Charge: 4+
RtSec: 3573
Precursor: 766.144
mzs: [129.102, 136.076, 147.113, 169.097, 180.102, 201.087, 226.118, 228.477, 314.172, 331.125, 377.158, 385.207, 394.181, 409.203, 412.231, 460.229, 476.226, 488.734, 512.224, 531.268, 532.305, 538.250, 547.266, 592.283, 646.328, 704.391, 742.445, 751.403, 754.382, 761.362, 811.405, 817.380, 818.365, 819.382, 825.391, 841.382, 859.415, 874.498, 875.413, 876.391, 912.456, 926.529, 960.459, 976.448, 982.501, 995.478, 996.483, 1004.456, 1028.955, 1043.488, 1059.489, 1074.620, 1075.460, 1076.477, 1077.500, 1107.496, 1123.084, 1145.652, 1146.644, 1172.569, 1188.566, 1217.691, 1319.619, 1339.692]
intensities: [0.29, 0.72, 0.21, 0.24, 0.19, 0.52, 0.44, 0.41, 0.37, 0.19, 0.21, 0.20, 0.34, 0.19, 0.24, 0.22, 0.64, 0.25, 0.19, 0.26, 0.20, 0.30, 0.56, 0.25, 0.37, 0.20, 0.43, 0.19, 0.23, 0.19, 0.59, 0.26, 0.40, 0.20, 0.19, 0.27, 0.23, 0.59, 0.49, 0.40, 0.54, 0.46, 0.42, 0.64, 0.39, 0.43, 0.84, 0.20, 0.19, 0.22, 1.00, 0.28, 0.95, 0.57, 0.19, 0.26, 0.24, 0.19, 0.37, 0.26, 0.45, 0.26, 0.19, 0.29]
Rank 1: QHQPTPQPALPYNHIYSYPSPITAAAAK
ID confidence: fairly confident
Matched intensity: 20%
Backbone bonds with an ion: 9 of 27
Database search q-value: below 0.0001
Protein: Paired box protein Pax-9 (PAX9, P55771)
Order not shown by the fragments: Q1-Q3, P4-T5, P6-Q7, P8-L10, P11-I15, Y16-Y18, P19-S20, P21-I22, T23-A27
Ion assignments: 129.102 (y1-H2O); 136.076 (immonium Y); 147.113 (y1); 377.158 (b3-NH3); 394.181 (b3); 409.203 (b7++); 532.305 (y6); 592.283 (b5); 742.445 (y8); 817.380 (b7); 926.529 (y10); 982.501 (y18++); 1123.084 (y21++); 1339.692 (y13)
Probably co-isolated: AELAASLGLTQTQVK [z=2] - 201.087 (b2); 314.172 (b3); 385.207 (b4); 704.391 (y6); 874.498 (y8); 1074.620 (y10); 1145.652 (y11)

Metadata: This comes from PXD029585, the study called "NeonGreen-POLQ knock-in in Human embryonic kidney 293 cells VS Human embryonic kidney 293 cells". This one is from Homo sapiens. The sample: strain: HEK-293T; material: nuclear extract; extract: mNeonGreen-Trap immunoprecipitation. Proteolysis: trypsin. Tandem mass spectra were obtained on Orbitrap Exploris 480 by means of HCD fragmentation.